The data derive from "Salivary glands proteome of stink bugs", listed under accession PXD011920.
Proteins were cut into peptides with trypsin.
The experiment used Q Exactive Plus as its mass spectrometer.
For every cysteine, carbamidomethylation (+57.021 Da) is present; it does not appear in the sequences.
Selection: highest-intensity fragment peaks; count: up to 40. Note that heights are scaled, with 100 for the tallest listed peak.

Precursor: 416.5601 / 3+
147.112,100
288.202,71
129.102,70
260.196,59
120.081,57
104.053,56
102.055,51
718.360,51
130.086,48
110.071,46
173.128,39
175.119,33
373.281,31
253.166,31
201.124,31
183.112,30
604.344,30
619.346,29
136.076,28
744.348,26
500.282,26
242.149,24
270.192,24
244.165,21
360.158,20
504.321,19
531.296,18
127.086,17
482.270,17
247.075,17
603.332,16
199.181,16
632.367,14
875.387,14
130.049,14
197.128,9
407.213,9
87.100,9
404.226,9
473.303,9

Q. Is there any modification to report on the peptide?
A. Modifications to report: none.

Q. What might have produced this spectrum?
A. LRETEDMLIK
Assignment confidence: 0.99
Competing matches: n/a

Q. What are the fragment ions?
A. 102.055 imm. E, 104.053 imm. M, 127.086 b2-NH3²⁺, 129.102 y1-H2O, 130.086 y1-NH3, 147.112 y1, 247.075 int. DM, 253.166 b2-NH3, 260.196 y2, 270.192 b2, 360.158 int. DML, 373.281 y3, 482.270 b4-H2O, 500.282 b4, 504.321 y4, 619.346 y5, 744.348 b6, 875.387 b7

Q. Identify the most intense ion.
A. At m/z 147.112: y1, corresponding to the last residue (K), charge 1+.